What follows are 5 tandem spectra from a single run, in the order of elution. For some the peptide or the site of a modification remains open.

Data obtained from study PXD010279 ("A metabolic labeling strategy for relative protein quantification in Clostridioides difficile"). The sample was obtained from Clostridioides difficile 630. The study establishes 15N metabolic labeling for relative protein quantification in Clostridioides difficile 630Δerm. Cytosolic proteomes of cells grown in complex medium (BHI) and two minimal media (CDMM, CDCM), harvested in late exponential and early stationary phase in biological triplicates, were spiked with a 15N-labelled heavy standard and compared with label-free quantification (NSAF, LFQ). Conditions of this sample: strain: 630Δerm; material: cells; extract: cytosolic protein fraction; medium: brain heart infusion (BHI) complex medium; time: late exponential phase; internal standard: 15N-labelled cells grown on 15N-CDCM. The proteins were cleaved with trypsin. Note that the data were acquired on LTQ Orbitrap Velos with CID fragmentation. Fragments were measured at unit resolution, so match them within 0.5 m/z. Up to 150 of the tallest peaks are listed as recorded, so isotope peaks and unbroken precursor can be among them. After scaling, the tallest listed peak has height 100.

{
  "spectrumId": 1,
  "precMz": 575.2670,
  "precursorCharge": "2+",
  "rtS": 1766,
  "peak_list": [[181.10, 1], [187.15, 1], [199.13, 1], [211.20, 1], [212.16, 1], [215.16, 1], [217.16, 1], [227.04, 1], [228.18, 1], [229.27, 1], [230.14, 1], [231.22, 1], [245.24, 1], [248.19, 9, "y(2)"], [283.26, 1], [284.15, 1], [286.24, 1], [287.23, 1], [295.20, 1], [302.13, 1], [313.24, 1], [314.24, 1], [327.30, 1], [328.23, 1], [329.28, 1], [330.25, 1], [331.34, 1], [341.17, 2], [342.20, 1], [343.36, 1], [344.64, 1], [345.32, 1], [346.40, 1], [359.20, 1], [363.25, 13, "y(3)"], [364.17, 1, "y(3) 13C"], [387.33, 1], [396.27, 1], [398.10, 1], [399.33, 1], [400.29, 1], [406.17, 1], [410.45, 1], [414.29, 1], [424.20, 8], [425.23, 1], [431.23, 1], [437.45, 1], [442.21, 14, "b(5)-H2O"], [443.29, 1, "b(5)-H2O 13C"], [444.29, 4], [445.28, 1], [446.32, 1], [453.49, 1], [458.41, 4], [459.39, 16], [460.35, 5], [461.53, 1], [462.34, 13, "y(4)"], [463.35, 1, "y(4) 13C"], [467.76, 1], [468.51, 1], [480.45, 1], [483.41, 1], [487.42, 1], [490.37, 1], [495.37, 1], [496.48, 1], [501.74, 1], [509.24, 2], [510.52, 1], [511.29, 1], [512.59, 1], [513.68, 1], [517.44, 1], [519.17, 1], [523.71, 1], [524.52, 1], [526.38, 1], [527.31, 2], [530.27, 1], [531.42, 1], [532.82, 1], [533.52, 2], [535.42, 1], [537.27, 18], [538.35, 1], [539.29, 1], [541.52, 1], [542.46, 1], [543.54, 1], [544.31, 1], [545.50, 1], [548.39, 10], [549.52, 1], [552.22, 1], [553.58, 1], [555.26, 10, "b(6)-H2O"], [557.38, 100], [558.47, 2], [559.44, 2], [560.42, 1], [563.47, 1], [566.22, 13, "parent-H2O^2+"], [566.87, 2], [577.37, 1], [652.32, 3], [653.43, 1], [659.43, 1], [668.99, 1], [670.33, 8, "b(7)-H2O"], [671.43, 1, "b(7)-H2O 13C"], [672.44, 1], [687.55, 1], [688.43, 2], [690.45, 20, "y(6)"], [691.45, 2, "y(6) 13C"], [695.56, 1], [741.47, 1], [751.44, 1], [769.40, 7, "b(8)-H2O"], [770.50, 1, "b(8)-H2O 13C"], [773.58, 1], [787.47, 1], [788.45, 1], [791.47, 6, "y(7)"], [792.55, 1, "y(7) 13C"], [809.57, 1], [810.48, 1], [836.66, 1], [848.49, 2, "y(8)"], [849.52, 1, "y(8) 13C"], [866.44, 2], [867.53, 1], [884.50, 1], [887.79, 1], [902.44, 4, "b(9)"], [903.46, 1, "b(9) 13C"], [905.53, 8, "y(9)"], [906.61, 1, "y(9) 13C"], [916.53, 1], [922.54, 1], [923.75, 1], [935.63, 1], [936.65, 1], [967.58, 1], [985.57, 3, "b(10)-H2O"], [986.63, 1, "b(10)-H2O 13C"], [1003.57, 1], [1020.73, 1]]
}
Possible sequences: {"EN(+0.98)GGTLDVDTK": 0.98}
Formula: C46H76N12O22
Precursor mass error: -0.2 ppm
Share of listed intensity explained: 36%
Bond coverage: 7 of 10
Observed mass: 1148.519 Da

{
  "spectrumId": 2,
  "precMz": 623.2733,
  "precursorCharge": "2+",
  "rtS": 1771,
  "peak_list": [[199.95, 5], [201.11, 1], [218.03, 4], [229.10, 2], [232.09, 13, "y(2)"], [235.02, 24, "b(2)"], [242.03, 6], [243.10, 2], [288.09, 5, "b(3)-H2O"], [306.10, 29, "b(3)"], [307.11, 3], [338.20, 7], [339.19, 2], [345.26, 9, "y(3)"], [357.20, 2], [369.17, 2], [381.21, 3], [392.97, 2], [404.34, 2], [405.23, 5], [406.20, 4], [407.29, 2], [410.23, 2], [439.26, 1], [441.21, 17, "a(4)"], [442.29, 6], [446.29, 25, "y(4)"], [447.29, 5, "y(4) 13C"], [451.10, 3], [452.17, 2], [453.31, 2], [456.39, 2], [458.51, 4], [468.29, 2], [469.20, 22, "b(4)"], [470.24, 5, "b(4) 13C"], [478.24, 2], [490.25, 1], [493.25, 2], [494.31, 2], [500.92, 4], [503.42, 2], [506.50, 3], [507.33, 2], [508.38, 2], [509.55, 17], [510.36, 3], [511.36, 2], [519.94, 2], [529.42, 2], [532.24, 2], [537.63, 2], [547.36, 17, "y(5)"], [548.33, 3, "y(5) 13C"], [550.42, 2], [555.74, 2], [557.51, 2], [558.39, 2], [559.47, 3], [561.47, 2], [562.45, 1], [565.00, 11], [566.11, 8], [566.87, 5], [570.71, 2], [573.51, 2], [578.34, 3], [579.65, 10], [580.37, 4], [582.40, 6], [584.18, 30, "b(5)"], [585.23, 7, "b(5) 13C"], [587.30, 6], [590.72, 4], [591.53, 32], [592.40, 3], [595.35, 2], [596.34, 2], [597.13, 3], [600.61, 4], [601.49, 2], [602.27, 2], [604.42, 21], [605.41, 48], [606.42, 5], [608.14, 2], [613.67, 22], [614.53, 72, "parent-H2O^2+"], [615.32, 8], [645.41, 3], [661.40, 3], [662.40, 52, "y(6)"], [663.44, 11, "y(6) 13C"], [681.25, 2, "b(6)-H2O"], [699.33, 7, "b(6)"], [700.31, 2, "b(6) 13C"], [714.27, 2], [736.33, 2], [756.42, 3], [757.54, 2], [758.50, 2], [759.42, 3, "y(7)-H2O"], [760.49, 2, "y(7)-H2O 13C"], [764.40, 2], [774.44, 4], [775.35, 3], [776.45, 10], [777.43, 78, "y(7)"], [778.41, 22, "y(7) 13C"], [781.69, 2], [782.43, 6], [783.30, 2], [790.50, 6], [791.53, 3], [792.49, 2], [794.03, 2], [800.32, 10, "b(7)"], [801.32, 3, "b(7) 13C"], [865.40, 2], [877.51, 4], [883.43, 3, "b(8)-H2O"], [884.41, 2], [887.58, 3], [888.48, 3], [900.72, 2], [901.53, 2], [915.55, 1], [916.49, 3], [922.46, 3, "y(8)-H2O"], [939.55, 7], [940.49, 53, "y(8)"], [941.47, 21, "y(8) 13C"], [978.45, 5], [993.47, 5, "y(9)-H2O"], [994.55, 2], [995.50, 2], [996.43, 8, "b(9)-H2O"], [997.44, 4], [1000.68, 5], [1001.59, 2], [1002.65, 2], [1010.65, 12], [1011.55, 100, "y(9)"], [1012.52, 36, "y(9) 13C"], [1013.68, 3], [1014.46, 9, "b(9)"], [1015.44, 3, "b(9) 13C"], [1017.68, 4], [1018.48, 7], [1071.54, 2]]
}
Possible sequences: {"SM(+15.99)AYDN(+0.98)TTLGR": 0.99}
Formula: C50H80N14O21S
Precursor mass error: -1.8 ppm
Share of listed intensity explained: 59%
Bond coverage: 8 of 10
Observed mass: 1244.532 Da

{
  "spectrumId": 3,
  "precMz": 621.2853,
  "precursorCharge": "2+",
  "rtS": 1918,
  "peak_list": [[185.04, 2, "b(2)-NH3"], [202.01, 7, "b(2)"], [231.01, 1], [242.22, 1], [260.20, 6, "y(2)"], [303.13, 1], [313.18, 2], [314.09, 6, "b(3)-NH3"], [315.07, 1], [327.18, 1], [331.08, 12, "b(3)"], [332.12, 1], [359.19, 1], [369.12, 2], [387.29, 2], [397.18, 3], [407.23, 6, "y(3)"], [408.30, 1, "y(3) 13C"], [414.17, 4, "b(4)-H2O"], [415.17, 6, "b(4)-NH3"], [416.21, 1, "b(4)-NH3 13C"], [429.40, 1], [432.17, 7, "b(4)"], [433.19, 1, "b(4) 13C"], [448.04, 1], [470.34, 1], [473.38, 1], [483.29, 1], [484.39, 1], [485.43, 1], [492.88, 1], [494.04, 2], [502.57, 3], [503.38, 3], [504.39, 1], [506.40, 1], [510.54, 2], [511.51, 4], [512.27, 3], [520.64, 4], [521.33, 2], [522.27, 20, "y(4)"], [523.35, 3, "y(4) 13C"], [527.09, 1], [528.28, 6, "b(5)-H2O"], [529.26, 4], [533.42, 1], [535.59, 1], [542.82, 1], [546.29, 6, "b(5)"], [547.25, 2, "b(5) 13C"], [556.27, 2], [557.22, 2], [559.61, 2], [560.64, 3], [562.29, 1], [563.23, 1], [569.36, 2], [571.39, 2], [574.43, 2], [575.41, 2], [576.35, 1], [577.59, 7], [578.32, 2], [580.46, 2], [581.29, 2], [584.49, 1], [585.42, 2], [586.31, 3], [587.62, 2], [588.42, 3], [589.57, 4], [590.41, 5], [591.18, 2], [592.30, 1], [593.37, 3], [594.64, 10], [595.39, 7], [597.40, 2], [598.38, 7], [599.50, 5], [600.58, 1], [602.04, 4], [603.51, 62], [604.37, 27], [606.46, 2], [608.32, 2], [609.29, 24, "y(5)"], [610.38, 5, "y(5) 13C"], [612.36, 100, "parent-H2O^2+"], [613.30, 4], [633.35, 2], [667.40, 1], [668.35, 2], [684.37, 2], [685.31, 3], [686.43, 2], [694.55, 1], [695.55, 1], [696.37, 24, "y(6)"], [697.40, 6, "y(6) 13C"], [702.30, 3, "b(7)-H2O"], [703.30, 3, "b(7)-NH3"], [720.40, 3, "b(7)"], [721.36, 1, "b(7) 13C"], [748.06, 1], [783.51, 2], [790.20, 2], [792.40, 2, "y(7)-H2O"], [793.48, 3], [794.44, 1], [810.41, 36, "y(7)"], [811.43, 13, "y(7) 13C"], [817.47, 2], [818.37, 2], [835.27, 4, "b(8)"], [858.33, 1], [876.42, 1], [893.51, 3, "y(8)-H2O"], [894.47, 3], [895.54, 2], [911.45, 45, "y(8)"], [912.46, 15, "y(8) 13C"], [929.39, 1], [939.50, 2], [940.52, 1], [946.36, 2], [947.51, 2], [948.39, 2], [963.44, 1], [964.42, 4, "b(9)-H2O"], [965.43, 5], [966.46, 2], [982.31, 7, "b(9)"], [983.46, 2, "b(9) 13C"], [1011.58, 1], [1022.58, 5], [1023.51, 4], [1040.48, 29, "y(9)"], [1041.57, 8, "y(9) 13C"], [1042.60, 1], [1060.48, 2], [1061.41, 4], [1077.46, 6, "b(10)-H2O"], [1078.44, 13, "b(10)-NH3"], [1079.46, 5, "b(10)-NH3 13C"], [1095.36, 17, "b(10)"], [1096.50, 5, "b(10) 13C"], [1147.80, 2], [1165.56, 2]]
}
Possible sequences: {"SNETNSSN(+0.98)FIK": 0.99}
Formula: C51H80N14O22
Precursor mass error: -0.9 ppm
Share of listed intensity explained: 60%
Bond coverage: 9 of 10
Observed mass: 1240.556 Da

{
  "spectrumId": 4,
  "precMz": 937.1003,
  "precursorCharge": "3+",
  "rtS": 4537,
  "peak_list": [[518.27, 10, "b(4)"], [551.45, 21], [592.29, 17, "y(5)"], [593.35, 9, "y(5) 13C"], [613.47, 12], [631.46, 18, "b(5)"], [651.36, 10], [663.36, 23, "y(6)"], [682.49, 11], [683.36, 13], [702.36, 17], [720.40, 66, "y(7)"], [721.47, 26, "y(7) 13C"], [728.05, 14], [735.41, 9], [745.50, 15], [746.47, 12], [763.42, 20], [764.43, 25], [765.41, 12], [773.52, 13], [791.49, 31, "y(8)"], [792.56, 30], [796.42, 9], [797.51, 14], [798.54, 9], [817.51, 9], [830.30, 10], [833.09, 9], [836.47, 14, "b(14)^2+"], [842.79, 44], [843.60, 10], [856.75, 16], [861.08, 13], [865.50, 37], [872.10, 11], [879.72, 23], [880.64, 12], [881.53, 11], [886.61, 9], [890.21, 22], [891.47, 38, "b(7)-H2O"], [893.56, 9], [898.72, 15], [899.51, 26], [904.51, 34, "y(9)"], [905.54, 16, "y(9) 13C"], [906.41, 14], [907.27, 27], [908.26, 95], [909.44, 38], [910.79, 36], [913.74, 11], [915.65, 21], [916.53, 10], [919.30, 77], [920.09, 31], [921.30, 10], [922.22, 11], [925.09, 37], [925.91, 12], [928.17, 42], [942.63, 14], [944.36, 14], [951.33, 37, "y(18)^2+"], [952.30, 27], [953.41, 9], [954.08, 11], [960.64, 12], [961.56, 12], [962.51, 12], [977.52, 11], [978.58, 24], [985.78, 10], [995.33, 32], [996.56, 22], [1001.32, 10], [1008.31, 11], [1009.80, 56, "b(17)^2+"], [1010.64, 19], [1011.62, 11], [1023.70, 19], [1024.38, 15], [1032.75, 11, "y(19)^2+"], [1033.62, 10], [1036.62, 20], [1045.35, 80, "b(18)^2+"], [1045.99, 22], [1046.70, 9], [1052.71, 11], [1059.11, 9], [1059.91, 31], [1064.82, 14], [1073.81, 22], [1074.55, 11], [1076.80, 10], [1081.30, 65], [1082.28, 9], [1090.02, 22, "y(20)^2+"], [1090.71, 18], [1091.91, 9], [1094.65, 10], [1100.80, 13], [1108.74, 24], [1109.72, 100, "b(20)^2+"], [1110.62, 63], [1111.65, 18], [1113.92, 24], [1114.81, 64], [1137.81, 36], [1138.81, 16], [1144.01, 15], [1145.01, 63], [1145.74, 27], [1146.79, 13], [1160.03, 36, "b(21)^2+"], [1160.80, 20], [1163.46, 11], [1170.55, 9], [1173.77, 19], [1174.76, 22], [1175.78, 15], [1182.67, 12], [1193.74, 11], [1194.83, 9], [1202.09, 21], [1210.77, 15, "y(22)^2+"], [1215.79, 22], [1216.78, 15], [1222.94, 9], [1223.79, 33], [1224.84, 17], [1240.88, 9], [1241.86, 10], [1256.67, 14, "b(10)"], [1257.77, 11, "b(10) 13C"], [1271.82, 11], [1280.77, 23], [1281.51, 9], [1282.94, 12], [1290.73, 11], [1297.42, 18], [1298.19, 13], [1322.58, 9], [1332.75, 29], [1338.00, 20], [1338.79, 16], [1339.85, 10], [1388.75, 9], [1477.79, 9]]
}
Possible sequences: {"EFIQLN(+0.98)YSPYEGNDSFLAGATENTK": 0.80, "EFIQLNYSPYEGN(+0.98)DSFLAGATENTK": 0.10}
Observed mass: 2808.279 Da

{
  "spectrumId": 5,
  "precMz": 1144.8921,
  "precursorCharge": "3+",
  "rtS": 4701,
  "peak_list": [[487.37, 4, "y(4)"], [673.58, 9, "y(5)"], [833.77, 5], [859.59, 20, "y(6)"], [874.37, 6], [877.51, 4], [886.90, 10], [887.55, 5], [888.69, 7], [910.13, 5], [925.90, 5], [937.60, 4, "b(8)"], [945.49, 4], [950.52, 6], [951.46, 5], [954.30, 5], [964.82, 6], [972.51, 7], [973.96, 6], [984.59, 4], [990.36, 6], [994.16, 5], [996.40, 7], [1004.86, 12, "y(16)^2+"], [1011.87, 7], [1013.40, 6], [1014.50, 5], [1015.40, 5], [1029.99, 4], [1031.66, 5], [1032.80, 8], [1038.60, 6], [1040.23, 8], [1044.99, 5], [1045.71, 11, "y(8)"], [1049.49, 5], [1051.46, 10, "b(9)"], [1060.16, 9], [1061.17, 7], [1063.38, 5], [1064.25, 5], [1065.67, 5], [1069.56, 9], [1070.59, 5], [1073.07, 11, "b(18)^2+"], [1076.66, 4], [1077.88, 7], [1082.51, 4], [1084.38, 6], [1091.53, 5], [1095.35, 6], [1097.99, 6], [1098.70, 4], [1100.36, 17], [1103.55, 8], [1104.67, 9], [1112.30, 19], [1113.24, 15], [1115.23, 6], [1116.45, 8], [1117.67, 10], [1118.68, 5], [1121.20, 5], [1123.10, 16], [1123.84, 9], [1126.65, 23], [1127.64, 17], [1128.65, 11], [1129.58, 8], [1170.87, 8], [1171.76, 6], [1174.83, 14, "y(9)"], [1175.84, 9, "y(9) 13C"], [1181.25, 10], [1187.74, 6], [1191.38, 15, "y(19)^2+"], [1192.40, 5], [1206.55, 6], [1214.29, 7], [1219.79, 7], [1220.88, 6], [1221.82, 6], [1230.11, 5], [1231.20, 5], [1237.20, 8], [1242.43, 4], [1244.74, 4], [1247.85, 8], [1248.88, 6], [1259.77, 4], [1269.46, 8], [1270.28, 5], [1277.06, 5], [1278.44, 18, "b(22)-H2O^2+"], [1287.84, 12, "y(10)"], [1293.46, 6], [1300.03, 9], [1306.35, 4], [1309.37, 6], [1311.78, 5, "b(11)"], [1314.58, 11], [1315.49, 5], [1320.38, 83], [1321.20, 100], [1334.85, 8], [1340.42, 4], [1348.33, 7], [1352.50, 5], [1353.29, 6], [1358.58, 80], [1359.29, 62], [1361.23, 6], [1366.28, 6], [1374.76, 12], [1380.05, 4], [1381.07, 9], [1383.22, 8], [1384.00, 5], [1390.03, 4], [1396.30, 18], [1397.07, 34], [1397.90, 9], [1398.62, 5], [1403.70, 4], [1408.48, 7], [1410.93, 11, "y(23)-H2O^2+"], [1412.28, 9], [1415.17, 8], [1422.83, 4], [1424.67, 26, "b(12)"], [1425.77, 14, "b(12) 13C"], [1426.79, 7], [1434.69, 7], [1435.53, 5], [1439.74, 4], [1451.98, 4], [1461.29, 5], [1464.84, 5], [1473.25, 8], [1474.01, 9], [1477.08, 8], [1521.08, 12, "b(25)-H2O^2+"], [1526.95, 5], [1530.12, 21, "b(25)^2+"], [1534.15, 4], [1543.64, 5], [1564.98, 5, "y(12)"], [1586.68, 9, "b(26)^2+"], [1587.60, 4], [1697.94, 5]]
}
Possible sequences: {"MAYEVDLDNPYITLDNNYIESVWWILNK as its M+1 isotope": 0.90}
Formula: C159H231N35O48S
Share of listed intensity explained: 17%
Bond coverage: 13 of 27
Observed mass: 3431.654 Da (M+1 peak)